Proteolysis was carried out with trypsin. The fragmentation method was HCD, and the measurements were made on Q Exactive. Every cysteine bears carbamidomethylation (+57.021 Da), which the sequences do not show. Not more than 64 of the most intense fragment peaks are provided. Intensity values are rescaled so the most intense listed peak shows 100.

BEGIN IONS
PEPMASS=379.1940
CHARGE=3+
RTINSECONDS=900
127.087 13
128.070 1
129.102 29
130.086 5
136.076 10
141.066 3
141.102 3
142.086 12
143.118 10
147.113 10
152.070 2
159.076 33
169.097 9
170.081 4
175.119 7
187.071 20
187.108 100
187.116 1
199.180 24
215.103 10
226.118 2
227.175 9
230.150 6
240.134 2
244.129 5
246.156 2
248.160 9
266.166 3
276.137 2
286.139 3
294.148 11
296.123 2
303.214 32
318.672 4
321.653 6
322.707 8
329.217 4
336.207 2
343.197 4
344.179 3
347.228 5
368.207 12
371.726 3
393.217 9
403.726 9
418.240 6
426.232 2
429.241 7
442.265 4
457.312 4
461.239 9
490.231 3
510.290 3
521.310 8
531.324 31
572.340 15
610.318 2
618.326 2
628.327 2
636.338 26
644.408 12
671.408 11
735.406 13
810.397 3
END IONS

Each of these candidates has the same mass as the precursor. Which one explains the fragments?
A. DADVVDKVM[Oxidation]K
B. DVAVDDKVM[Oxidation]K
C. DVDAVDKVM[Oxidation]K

C fits best. For the b and y ions, the match counts are 9 for A, 9 for B and 11 for C.

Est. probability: 0.99
Ion assignments:
147.113,y(1)
294.148,y(2)
393.217,y(3)
521.310,y(4)
636.338,y(5)
318.672,y(5)++
735.406,y(6)
368.207,y(6)++
403.726,y(7)++
461.239,y(8)++
215.103,b(2)
129.102,y(1)-H2O
130.086,y(1)-NH3
230.150,y(2)-CH4SO
276.137,y(2)-H2O
329.217,y(3)-CH4SO
457.312,y(4)-CH4SO
572.340,y(5)-CH4SO
618.326,y(5)-H2O
671.408,y(6)-CH4SO
336.207,y(6)-CH4SO++
371.726,y(7)-CH4SO++
429.241,y(8)-CH4SO++
187.108,a(2)
286.139,internal-VDA
343.197,internal-VDK
442.265,internal-VDKV
490.231,internal-DKVM[Oxidation]